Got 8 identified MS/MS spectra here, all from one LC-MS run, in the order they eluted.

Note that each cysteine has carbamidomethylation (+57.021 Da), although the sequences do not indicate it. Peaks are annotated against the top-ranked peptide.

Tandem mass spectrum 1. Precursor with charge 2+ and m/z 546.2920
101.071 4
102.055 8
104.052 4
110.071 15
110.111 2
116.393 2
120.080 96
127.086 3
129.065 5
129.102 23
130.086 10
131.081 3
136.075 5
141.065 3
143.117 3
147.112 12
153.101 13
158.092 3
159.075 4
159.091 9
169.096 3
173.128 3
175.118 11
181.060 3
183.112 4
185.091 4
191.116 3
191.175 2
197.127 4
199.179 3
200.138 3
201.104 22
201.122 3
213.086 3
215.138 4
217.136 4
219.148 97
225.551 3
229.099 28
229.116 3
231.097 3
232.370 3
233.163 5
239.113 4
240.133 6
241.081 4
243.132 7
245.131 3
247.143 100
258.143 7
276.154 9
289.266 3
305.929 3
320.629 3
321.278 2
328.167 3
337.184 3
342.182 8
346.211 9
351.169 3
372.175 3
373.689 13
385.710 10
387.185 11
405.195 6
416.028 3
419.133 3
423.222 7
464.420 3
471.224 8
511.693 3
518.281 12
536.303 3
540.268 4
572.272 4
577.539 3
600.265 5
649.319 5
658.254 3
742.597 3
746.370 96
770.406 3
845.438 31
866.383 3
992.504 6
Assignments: 147.112 = y1; 276.154 = y2; 405.195 = y3; 518.281 = y4; 649.319 = y5; 746.370 = y6; 373.689 = y6(2+); 845.438 = y7; 423.222 = y7(2+); 992.504 = y8; 247.143 = b2; 346.211 = b3; 129.102 = y1-H2O; 130.086 = y1-NH3; 258.143 = y2-H2O; 387.185 = y3-H2O; 219.148 = a2; 197.127 = int(VP); 201.104 = int(PM-CO); 215.138 = int(LE-CO); 217.136 = int(ML-CO); 229.099 = int(PM); 243.132 = int(LE); 245.131 = int(ML); 328.167 = int(VPM); 342.182 = int(PML); 372.175 = int(LEE); 471.224 = int(PMLE); 600.265 = int(PMLEE); 102.055 = imm(E); 104.052 = imm(M); 120.080 = imm(F)
Call: VFVPMLEEK
Reliability: very high, 99%
Other possibilities: none
Modified residues: none | Calculated mass: 1090.5733 Da | Source protein: Bm5748 (Bm5748, A0A0H5SBU6) | Order not shown by the fragments: none

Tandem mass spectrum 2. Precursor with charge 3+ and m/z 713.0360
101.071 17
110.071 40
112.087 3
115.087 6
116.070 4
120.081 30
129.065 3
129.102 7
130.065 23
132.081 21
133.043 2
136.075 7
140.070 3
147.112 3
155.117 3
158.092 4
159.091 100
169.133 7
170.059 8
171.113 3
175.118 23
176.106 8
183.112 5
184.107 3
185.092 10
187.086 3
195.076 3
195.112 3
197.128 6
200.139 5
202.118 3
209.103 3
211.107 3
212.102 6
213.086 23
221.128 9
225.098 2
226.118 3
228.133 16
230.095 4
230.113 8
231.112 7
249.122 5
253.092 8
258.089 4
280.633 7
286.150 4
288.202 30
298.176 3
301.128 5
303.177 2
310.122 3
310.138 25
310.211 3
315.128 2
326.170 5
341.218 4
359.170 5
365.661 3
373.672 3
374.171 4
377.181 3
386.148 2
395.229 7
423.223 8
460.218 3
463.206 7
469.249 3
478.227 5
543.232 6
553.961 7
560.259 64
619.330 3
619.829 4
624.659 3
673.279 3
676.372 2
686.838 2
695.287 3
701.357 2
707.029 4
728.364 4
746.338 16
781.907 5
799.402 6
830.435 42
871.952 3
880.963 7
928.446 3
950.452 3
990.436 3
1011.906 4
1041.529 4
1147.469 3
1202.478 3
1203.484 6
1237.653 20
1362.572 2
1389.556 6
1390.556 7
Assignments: 175.118 = y1; 288.202 = y2; 202.118 = y3(2+); 728.364 = y6; 799.402 = y7; 928.446 = y8; 1041.529 = y9; 1237.653 = y11; 619.330 = y11(2+); 781.907 = y14(2+); 830.435 = y15(2+); 880.963 = y16(2+); 249.122 = b2; 377.181 = b3; 478.227 = b4; 158.092 = y1-NH3; 871.952 = y16-H2O(2+); 231.112 = b2-H2O; 359.170 = b3-H2O; 460.218 = b4-H2O; 221.128 = a2; 707.029 = p-H2O(3+); 310.138 = int(PPD); 310.211 = int(IPV); 326.170 = int(PDI); 423.223 = int(PPDI); 101.071 = imm(Q); 110.071 = imm(H); 112.087 = imm(R-NH3); 120.081 = imm(F); 619.829 = y11(2+) iso1
Call: FTQTPPDIPVLEAHSTDLR
Reliability: very high, 99%
Other possibilities: none
Modified residues: none | Calculated mass: 2136.0851 Da | Order not shown by the fragments: F1-T2, P6-I8, P9-V10, H14-T16
Further peaks fit a co-eluting peptide: INIYHDCNDGWWPCQR [z=3] - 228.133 = b2; 303.177 = y2; 341.218 = b3; 463.206 = y3; 560.259 = y4; 746.338 = y5; 1202.478 = b10

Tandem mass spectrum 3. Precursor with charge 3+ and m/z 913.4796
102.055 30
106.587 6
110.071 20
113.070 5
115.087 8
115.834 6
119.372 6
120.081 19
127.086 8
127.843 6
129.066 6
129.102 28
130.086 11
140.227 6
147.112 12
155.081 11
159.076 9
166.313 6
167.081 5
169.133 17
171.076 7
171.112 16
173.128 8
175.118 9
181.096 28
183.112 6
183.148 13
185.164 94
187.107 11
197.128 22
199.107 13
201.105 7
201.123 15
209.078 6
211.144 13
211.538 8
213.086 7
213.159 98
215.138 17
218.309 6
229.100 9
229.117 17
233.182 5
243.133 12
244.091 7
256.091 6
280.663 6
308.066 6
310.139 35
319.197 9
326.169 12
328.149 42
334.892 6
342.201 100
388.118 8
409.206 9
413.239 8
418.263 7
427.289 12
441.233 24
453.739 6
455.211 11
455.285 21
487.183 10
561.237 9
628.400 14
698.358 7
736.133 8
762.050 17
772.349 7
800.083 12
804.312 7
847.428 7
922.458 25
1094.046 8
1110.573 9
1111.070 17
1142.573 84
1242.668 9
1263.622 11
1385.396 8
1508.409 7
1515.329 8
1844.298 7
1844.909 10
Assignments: 147.112 = y1; 319.197 = y3; 418.263 = y4; 628.400 = y6; 1242.668 = y11; 922.458 = y16(2+); 1094.046 = y19(2+); 1142.573 = y20(2+); 213.159 = b2; 342.201 = b3; 455.285 = b4; 129.102 = y1-H2O; 130.086 = y1-NH3; 201.123 = y2-NH3; 1110.573 = y20-CH4SO(2+); 185.164 = a2; 427.289 = a4; 310.139 = int(PTE-H2O); 326.169 = int(PVE); 328.149 = int(PTE); 441.233 = int(EIPT); 455.211 = int(PVEE); 487.183 = int(PMEE); 102.055 = imm(E); 1111.070 = y20-CH4SO(2+) iso1
Call: IVEIPTEIPVEEM[Oxidation]PMEEKPIVTAK
Reliability: high, 85%
Other possibilities: none
Modified residues: oxidation on M13 | Calculated mass: 2737.4170 Da | Order not shown by the fragments: I1-V2, T6-I8, P9-M13, P14-K18, P19-I20, T22-A23

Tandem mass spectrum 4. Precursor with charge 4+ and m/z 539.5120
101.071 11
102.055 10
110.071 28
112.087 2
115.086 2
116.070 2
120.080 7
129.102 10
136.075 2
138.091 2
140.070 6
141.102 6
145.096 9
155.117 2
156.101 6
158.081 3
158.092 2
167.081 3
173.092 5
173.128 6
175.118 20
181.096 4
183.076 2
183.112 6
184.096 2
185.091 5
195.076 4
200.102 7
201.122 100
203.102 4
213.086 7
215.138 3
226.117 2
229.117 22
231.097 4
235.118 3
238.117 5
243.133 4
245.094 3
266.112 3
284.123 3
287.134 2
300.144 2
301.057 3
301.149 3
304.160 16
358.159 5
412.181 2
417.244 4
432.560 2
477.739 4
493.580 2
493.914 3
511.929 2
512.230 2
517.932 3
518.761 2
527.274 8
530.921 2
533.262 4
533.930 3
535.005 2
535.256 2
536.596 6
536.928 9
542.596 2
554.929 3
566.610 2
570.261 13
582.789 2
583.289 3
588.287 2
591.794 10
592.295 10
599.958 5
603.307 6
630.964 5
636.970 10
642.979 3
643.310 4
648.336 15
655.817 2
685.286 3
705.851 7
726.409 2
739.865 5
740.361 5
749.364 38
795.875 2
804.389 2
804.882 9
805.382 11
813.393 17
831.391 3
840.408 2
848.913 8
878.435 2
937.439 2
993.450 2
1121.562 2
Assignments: 175.118 = y1; 304.160 = y2; 570.261 = y4; 685.286 = y5; 477.739 = y7(2+); 527.274 = y8(2+); 591.794 = y9(2+); 648.336 = y10(2+); 432.560 = y10(3+); 705.851 = y11(2+); 749.364 = y12(2+); 813.393 = y13(2+); 542.596 = y13(3+); 848.913 = y14(2+); 599.958 = y15(3+); 642.979 = y16(3+); 229.117 = b2; 358.159 = b3; 158.092 = y1-NH3; 287.134 = y2-NH3; 937.439 = y7-NH3; 518.761 = y8-NH3(2+); 582.789 = y9-H2O(2+); 740.361 = y12-H2O(2+); 804.389 = y13-H2O(2+); 804.882 = y13-NH3(2+); 512.230 = b5-H2O; 201.122 = a2; 535.005 = p-H2O(4+); 535.256 = p-NH3(4+); 145.096 = int(TA-CO); 173.092 = int(TA); 200.102 = int(AQ); 203.102 = int(ET-CO); 213.086 = int(ET-H2O); 215.138 = int(LE-CO); 231.097 = int(ET); 243.133 = int(LE); 301.149 = int(TAQ); 101.071 = imm(Q); 102.055 = imm(E); 110.071 = imm(H); 112.087 = imm(R-NH3); 592.295 = y9(2+) iso1; 643.310 = y16(3+) iso1; 805.382 = y13-NH3(2+) iso1
Call: DLETAQSDLEVLRDHEER
Reliability: very high, 99%
Other possibilities: none
Modified residues: none | Calculated mass: 2154.0189 Da | Order not shown by the fragments: D1-L2, L12-R13, H15-E16

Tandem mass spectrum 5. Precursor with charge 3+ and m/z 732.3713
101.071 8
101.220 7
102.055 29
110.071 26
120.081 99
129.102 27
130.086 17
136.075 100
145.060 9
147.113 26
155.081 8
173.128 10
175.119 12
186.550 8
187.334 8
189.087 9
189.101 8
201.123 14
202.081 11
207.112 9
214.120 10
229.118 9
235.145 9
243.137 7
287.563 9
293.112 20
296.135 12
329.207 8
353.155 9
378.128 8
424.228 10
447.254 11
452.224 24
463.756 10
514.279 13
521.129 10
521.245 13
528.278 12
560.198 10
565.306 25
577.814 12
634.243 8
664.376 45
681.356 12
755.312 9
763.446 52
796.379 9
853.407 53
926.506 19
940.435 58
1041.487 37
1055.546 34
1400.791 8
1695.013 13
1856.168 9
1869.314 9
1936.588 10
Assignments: 147.113 = y1; 447.254 = y4; 681.356 = y6; 796.379 = y7; 853.407 = y8; 940.435 = y9; 1041.487 = y10; 521.245 = y10(2+); 296.135 = b3; 353.155 = b4; 452.224 = b5; 565.306 = b6; 664.376 = b7; 763.446 = b8; 926.506 = b9; 463.756 = b9(2+); 1055.546 = b10; 528.278 = b10(2+); 577.814 = b11(2+); 129.102 = y1-H2O; 130.086 = y1-NH3; 424.228 = a5; 145.060 = int(SG); 173.128 = int(VT-CO); 189.087 = int(TS); 201.123 = int(VT); 202.081 = int(SN); 214.120 = int(NV); 229.118 = int(EV); 293.112 = int(YE); 102.055 = imm(E); 110.071 = imm(H); 120.081 = imm(F); 136.075 = imm(Y)
Call: GTHGVIVVYEVTSGDSFSNVK
Reliability: very high, 99%
Other possibilities: none
Modified residues: none | Calculated mass: 2194.0906 Da | Source protein: Ras-related protein Rab-35 (bma-rab-35, A0A0K0JNU4) | Order not shown by the fragments: G1-H3, S16-F17, S18-V20

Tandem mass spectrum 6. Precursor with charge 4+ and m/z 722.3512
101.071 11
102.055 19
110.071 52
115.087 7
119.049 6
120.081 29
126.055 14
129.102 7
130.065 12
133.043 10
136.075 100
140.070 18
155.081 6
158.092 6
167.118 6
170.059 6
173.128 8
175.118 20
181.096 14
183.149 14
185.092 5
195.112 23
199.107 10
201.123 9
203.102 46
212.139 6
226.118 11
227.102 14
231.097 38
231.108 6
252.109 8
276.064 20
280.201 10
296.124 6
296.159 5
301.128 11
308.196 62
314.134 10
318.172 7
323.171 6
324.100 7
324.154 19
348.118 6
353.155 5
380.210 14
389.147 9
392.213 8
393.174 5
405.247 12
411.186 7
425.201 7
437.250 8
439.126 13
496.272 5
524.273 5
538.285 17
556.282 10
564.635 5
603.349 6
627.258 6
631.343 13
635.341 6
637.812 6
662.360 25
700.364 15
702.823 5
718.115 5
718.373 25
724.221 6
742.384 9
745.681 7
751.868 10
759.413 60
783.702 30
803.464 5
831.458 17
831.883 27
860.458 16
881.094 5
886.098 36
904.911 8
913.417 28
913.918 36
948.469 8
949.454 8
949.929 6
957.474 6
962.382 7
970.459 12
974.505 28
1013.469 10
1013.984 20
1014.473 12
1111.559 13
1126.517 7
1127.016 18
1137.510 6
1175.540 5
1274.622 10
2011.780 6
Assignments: 175.118 = y1; 437.250 = y3; 662.360 = y5; 759.413 = y6; 380.210 = y6(2+); 860.458 = y7; 974.505 = y8; 1111.559 = y9; 556.282 = y9(2+); 1274.622 = y10; 637.812 = y10(2+); 751.868 = y12(2+); 831.883 = y13(2+); 913.417 = y14(2+); 1013.469 = y16(2+); 1126.517 = y18(2+); 783.702 = y19(3+); 886.098 = y22(3+); 231.097 = b2; 425.201 = b4; 538.285 = b5; 635.341 = b6; 948.469 = b9; 158.092 = y1-NH3; 323.171 = y5-NH3(2+); 742.384 = y6-NH3; 957.474 = y8-NH3; 904.911 = y14-NH3(2+); 203.102 = a2; 167.118 = int(PP-CO); 173.128 = int(SL-CO); 181.096 = int(TP-H2O); 195.112 = int(PP); 199.107 = int(TP); 201.123 = int(SL); 226.118 = int(PQ); 227.102 = int(EP); 252.109 = int(HN); 276.064 = int(CD); 296.124 = int(PES-H2O); 296.159 = int(TPP); 301.128 = int(YH); 308.196 = int(PPL); 314.134 = int(PES); 324.100 = int(YC); 324.154 = int(EPP); 353.155 = int(HNT); 389.147 = int(CDI); 405.247 = int(PPLP); 411.186 = int(PPES); 439.126 = int(YCD); 524.273 = int(PPESL); 631.343 = int(PPLPPE); 101.071 = imm(Q); 102.055 = imm(E); 110.071 = imm(H); 133.043 = imm(C(cam)); 136.075 = imm(Y); 913.918 = y14(2+) iso1; 1127.016 = y18(2+) iso1
Call: TEPPLPPESLYCDIYHNTPPQYVR
Reliability: very high, 99%
Other possibilities: none
Modified residues: only the fixed ones | Calculated mass: 2885.3694 Da | Source protein: Pyruvate dehydrogenase E1 component subunit alpha (bma-pdha-1.2, A0A0I9N8T4) | Order not shown by the fragments: T1-E2, P7-E8, D13-I14, P20-Q21, Y22-V23

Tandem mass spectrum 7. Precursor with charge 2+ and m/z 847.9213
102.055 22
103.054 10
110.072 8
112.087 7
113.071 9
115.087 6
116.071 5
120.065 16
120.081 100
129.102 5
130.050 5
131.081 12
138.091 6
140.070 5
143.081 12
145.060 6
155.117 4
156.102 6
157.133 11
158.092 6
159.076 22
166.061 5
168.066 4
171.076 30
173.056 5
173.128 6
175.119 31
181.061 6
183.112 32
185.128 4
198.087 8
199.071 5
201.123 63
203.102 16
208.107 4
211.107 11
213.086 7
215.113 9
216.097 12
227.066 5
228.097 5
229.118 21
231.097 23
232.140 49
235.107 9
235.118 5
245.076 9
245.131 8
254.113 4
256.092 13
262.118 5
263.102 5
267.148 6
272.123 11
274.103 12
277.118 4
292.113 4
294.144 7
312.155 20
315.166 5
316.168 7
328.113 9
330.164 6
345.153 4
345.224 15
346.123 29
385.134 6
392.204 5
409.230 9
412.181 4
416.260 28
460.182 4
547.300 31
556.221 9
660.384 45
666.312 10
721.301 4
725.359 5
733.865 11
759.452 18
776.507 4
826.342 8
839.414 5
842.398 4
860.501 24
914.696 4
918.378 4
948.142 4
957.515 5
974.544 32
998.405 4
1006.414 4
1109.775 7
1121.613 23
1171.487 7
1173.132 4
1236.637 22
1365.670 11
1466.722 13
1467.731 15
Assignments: 175.119 = y1; 232.140 = y2; 345.224 = y3; 416.260 = y4; 547.300 = y5; 660.384 = y6; 759.452 = y7; 860.501 = y8; 974.544 = y9; 1121.613 = y10; 1236.637 = y11; 1365.670 = y12; 1466.722 = y13; 733.865 = y13(2+); 229.118 = b2; 330.164 = b3; 721.301 = b6; 158.092 = y1-NH3; 215.113 = y2-NH3; 957.515 = y9-NH3; 725.359 = y13-NH3(2+); 211.107 = b2-H2O; 312.155 = b3-H2O; 556.221 = b5-H2O; 918.378 = b8-H2O; 102.055 = a1; 201.123 = a2; 839.414 = p-NH3(2+); 157.133 = int(AI-CO); 185.128 = int(AI); 198.087 = int(NT-H2O); 203.102 = int(TE-CO); 213.086 = int(TE-H2O); 216.097 = int(NT); 227.066 = int(ED-H2O); 231.097 = int(TE); 235.107 = int(DF-CO); 245.076 = int(ED); 245.131 = int(LM); 262.118 = int(FN); 263.102 = int(DF); 315.166 = int(NTV); 316.168 = int(LMA); 328.113 = int(TED-H2O); 346.123 = int(TED); 112.087 = imm(R-NH3); 120.081 = imm(F); 1467.731 = y13 iso1
Call: EVTEDFNTVLMAIGR
Reliability: very high, 99%
Other possibilities: none
Modified residues: none | Calculated mass: 1693.8345 Da | Order not shown by the fragments: E1-V2

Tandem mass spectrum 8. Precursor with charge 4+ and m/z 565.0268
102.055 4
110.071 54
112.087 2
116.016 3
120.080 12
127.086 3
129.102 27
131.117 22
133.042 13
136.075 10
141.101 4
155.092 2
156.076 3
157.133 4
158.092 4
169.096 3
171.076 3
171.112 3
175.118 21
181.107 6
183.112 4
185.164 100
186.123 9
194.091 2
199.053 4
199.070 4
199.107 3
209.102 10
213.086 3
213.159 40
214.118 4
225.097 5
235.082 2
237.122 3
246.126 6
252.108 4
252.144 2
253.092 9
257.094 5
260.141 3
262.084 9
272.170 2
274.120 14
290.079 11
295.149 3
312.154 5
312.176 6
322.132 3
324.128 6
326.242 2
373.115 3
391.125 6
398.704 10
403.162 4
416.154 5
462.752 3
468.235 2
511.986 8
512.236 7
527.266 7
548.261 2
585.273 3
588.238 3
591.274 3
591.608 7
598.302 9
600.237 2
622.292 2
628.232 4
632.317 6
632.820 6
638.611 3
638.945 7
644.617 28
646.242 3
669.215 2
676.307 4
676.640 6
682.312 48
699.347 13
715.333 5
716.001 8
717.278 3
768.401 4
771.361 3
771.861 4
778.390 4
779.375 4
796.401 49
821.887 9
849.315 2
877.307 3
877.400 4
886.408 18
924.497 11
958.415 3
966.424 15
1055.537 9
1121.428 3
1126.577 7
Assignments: 175.118 = y1; 312.176 = y2; 527.266 = y4; 598.302 = y5; 699.347 = y6; 796.401 = y7; 398.704 = y7(2+); 924.497 = y8; 462.752 = y8(2+); 1055.537 = y9; 1126.577 = y10; 632.317 = y11(2+); 771.361 = y13(2+); 821.887 = y14(2+); 548.261 = y14(3+); 886.408 = y15(2+); 591.274 = y15(3+); 966.424 = y16(2+); 644.617 = y16(3+); 682.312 = y17(3+); 511.986 = y17(4+); 715.333 = y18(3+); 213.159 = b2; 326.242 = b3; 158.092 = y1-NH3; 295.149 = y2-NH3; 778.390 = y7-H2O; 779.375 = y7-NH3; 877.400 = y15-H2O(2+); 185.164 = a2; 171.112 = int(PT-CO); 181.107 = int(HA-CO); 199.107 = int(PT); 209.102 = int(HA); 225.097 = int(DH-CO); 246.126 = int(LC-CO); 252.108 = int(NH); 253.092 = int(DH); 260.141 = int(MK); 262.084 = int(CE-CO); 274.120 = int(LC); 290.079 = int(CE); 324.128 = int(DHA); 373.115 = int(CET-H2O); 391.125 = int(CET); 403.162 = int(LCE); 416.154 = int(YDH); 468.235 = int(HAMK); 622.292 = int(PTATNH); 102.055 = imm(E); 110.071 = imm(H); 112.087 = imm(R-NH3); 133.042 = imm(C(cam)); 136.075 = imm(Y); 512.236 = y17(4+) iso1; 632.820 = y11(2+) iso1; 771.861 = y13(2+) iso1
Call: LVLCETYDHAMKPTATNHR
Reliability: very high, 99%
Other possibilities: none
Modified residues: only the fixed ones | Calculated mass: 2256.0780 Da | Source protein: glutamine synthetase (Bm13752, A0A4E9F1V3) | Order not shown by the fragments: Y7-D8, T16-N17

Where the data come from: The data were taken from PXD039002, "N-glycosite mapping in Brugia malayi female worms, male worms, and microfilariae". Source organism: Brugia malayi. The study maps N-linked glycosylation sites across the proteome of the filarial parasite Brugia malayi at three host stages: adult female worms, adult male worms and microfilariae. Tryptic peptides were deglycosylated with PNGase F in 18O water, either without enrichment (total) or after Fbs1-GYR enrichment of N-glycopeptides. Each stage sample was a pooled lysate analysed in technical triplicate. Sample details: material: whole worms; time: adult male; treatment: PNGase F deglycosylation in 18O water; extract: total tryptic peptides (no enrichment). The proteins had been digested by trypsin. Acquisition was done on Q Exactive.